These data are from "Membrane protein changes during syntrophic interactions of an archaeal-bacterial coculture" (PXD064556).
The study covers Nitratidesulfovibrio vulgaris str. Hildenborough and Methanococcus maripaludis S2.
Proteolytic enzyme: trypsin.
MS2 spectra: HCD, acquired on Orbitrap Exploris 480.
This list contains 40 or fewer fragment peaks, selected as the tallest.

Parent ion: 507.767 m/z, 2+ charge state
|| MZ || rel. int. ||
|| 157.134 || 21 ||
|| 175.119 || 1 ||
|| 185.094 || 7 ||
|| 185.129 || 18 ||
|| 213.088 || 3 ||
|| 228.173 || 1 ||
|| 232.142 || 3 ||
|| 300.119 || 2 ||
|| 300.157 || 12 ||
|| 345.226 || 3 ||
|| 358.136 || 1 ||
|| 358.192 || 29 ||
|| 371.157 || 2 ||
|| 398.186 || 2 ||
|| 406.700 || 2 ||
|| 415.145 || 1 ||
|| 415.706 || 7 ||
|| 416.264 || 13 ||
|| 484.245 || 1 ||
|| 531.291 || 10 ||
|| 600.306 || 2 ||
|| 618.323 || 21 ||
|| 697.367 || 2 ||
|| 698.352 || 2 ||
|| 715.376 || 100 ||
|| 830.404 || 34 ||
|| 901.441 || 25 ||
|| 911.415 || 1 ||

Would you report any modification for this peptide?
No modification to report.

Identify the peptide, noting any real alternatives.
IADPSDALGR 0.99

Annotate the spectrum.
mz,ion
157.13,a2
175.12,y1
185.09,internal PS
185.13,b2
213.09,internal DP
232.14,y2
300.12,internal DPS
300.16,b3
345.23,y3
358.19,y7++
371.16,internal ADPS
406.70,y8-H2O++
415.15,internal DPSD
415.71,y8++
416.26,y4
484.25,b5
531.29,y5
618.32,y6
697.37,y7-H2O
698.35,y7-NH3
715.38,y7
830.40,y8
901.44,y9

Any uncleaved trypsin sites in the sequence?
No site was missed.

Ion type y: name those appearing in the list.
y1, y2, y3, y4, y5, y6, y7, y8 and y9.

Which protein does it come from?
Aldehyde:ferredoxin oxidoreductase, tungsten-containing (aor, Q72CV4, Nitratidesulfovibrio vulgaris), residues 383 to 392.

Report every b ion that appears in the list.
b2, b3 and b5.